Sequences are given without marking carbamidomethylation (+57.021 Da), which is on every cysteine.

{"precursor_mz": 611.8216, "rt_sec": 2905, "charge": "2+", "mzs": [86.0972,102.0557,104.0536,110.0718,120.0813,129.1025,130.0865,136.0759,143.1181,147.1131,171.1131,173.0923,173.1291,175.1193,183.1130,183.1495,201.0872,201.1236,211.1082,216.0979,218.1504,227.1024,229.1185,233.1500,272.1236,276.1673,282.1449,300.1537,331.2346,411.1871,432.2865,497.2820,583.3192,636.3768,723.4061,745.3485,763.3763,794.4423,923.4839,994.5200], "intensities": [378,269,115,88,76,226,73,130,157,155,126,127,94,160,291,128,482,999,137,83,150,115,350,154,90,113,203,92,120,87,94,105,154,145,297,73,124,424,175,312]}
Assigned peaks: y(1) at 147.1131, y(2) at 218.1504, y(3) at 331.2346, y(4) at 432.2865, y(6) at 636.3768, y(7) at 723.4061, y(8) at 794.4423, y(9) at 923.4839, y(10) at 994.5200, b(2) at 229.1185, b(3) at 300.1537, y(1)-H2O at 129.1025, y(1)-NH3 at 130.0865, b(2)-H2O at 211.1082, b(3)-H2O at 282.1449, b(4)-H2O at 411.1871, a(1) at 102.0557, a(2) at 201.1236, internal VA-CO at 143.1181, internal VA at 171.1131, internal AE-CO at 173.0923, internal AE at 201.0872, internal ASG at 216.0979, internal AEA at 272.1236, Imm-L/I at 86.0972, Imm-F at 120.0813
Call: EVAEASGFTLAK
Confidence: 99%
PTMs: none
Elemental formula: C54H87N13O19
Calculated monoisotopic mass: 1221.6241 Da
Mass error: +3.7 ppm
Intensity explained: 76%
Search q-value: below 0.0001
From protein: Ribonuclease R (rnr, A1B5Z3)
Protein positions: 491-502
Protein's organism: Paracoccus denitrificans
Order taken from the database: E1-V2, G7-F8

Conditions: The biological source of the sample is Paracoccus denitrificans PD1222. Sample conditions: strain: PD1222; material: cells; time: mid-exponential phase; extract: SDS lysate, tryptic peptides (SP3). Digest: trypsin. The data come from Q Exactive.